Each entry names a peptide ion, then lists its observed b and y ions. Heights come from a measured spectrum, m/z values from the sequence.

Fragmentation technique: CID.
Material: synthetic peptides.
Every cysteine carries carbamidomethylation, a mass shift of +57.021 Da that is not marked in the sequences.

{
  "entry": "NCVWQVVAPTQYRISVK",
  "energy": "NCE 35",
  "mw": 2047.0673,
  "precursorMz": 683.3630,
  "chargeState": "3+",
  "mass": [1488.85,1283.62,1261.73,1162.66,1091.62,1054.51,994.57,967.52,957.46,951.49,893.52,887.50,886.42,858.44,837.97,787.36,765.46,744.93,688.29,680.90,631.37,602.40,581.83,560.23,546.31,497.79,447.26,446.30,383.23,374.15,333.21,275.08,246.18],
  "intensity": [0.01,0.01,0.01,0.01,0.02,0.01,0.01,0.02,0.02,0.01,0.01,0.77,0.07,0.01,1.00,0.05,0.01,0.27,0.01,0.01,0.27,0.01,0.19,0.05,0.13,0.01,0.01,0.01,0.01,0.14,0.01,0.11,0.01],
  "ann": ["y13","b11","y11","y10","y9","b9","y8","y16++","b8","b16++","y7","y15++","b7","b14++","y14++","b6","y6","y13++","b5","y12++","y11++","y5","y10++","b4","y9++","y8++","y7++","y4","y6++","b3","y3","b2","y2"]
}

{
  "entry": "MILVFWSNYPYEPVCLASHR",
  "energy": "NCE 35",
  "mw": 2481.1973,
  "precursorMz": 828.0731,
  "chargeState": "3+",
  "mass": [1543.73,1414.69,1328.64,1251.62,1231.59,1176.09,1154.57,1154.55,1119.54,1068.53,1063.00,1013.47,991.51,939.93,877.46,846.89,842.43,803.38,790.43,746.36,743.36,664.82,616.30,604.35,470.25,470.25,457.28,399.21,372.18,358.22,312.18,245.13],
  "intensity": [0.01,0.01,0.01,0.01,0.01,0.02,0.02,0.02,0.22,0.01,0.31,1.00,0.01,0.68,0.02,0.37,0.01,0.15,0.09,0.06,0.01,0.16,0.01,0.05,0.01,0.01,0.07,0.01,0.01,0.08,0.01,0.02],
  "ann": ["b12","b11","y11","b10","y10","y19++","b9","b19++","y18++","y9","y17++","y16++","b8","y15++","b7","y14++","y7","y13++","b6","y12++","y6","y11++","y10++","b5","y4","y8++","b4","y3","y6++","b3","y2","b2"]
}

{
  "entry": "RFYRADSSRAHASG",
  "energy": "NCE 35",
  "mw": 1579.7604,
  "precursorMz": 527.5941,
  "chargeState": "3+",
  "mass": [958.43,887.40,772.37,753.37,712.84,709.86,694.38,685.34,639.30,623.34,598.31,570.29,492.24,479.72,467.24,448.72,444.20,442.20,405.21,386.69,371.17,347.69,343.17,312.17,304.18,234.12,234.11,163.07],
  "intensity": [0.02,0.03,0.49,0.06,0.14,0.01,0.02,0.06,0.04,0.03,0.03,0.07,0.09,0.04,0.07,0.03,0.25,0.03,1.00,0.05,0.04,0.03,0.01,0.09,0.02,0.02,0.02,0.02],
  "ann": ["y10","y9","y8","b13++","y13++","b12++","b5","y7","y12++","b4","y6","b9++","b8++","y10++","b3","b7++","y9++","y5","b6++","y8++","y4","b5++","y7++","b4++","b2","b3++","y3","y2"]
}

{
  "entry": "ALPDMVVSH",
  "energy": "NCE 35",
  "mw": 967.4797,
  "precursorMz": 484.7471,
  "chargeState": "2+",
  "mass": [813.42,784.37,726.39,687.31,627.32,572.29,528.25,449.23,441.25,397.21,392.69,344.16,342.18,282.18,243.11,221.13,185.13,156.08],
  "intensity": [0.11,0.19,0.01,0.01,0.01,0.01,0.01,0.01,0.02,0.01,1.00,0.01,0.01,0.01,0.01,0.01,0.04,0.06],
  "ann": ["b8","y7","b7","y6","b6","y5","b5","y8++","y4","b4","y7++","y6++","y3","b3","y2","y4++","b2","y1"]
}

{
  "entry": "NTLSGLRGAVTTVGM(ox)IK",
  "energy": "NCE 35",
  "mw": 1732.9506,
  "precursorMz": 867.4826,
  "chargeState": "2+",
  "mass": [1587.85,1518.87,1474.77,1405.78,1327.73,1318.75,1270.71,1261.73,1171.64,1148.65,1070.60,992.54,969.55,935.52,870.48,810.46,799.44,794.43,765.42,759.94,742.42,703.40,664.37,664.37,659.88,631.37,586.33,586.32,563.32,535.80,496.78,485.28,473.24,468.27,464.25,435.74,416.21,407.23,400.22,329.18,260.20],
  "intensity": [0.19,0.01,0.24,0.08,0.26,0.05,1.00,0.03,0.35,0.07,0.40,0.23,0.85,0.06,0.11,0.08,0.15,0.14,0.33,0.21,0.33,0.09,0.36,0.36,0.12,0.04,0.07,0.07,0.22,0.07,0.01,0.06,0.07,0.03,0.41,0.02,0.03,0.06,0.32,0.05,0.08],
  "ann": ["b16","y15","b15","y14","b14","y13","b13","y12","b12","y11","b11","y10","b10","y9","b9","y16++","b8","b16++","y7","y15++","b7","y14++","b14++","y6","y13++","y12++","b12++","b6","y5","b11++","y10++","b10++","b5","y9++","y4","b9++","b4","y3","b8++","b3","y2"]
}

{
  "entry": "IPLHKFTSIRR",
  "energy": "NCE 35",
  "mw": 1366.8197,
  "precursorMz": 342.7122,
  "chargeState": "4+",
  "mass": [779.45,632.38,589.38,579.35,531.34,522.81,461.29,454.28,444.30,419.25,418.92,398.58,390.23,386.57,368.73,348.87,331.22,324.23,316.70,308.85,303.19,295.19,279.84,266.17,260.49,246.15,231.15,222.66,211.47,211.14,197.13,175.12,166.11,148.77,111.08],
  "intensity": [0.01,0.01,0.01,0.01,0.01,0.04,0.01,0.01,0.01,1.00,1.00,0.01,0.03,0.08,0.01,0.02,0.01,0.01,0.01,0.01,0.02,0.01,0.01,0.01,0.01,0.01,0.01,0.01,0.01,0.01,0.01,0.01,0.01,0.01,0.01],
  "ann": ["y6","y5","b5","y9++","y4","y8++","b4","y7++","y3","b7++","y10+++","b10+++","y6++","y9+++","b6++","y8+++","y2","b3","y5++","b8+++","y7+++","b5++","b7+++","y4++","y6+++","b6+++","b4++","y3++","y5+++","b2","b5+++","y1","y2++","y3+++","y2+++"]
}

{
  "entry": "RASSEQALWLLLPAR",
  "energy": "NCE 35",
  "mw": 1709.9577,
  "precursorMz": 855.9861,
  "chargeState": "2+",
  "mass": [1554.86,1536.85,1483.83,1465.82,1396.79,1368.76,1309.76,1255.68,1180.72,1142.60,1052.66,1029.51,981.62,868.54,843.43,777.94,742.42,733.41,730.35,698.90,682.46,659.31,655.39,628.34,571.80,569.38,531.25,515.26,456.29,422.22,402.21,365.68,343.21,315.18,246.16],
  "intensity": [0.39,0.36,0.24,0.05,0.10,1.00,0.10,0.55,0.85,0.36,0.25,0.38,0.24,0.26,0.38,0.02,0.03,0.01,0.14,0.02,0.21,0.09,0.02,0.06,0.17,0.16,0.38,0.20,0.17,0.04,0.04,0.02,0.26,0.01,0.01],
  "ann": ["y14","b14","y13","b13","y12","b12","y11","b11","y10","b10","y9","b9","y8","y7","b8","y14++","y13++","b13++","b7","y12++","y6","b6","y11++","b11++","b10++","y5","b5","b9++","y4","b8++","b4","b7++","y3","b3","y2"]
}

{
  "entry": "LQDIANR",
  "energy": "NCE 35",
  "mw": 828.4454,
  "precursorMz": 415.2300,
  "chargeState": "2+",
  "mass": [716.37,655.34,588.31,541.30,473.28,470.26,360.20,358.69,357.18,294.66,289.16,242.15,237.15,175.12],
  "intensity": [0.03,0.01,1.00,0.01,0.10,0.05,0.14,0.07,0.11,0.01,0.03,0.34,0.01,0.01],
  "ann": ["y6","b6","y5","b5","y4","b4","y3","y6++","b3","y5++","y2","b2","y4++","y1"]
}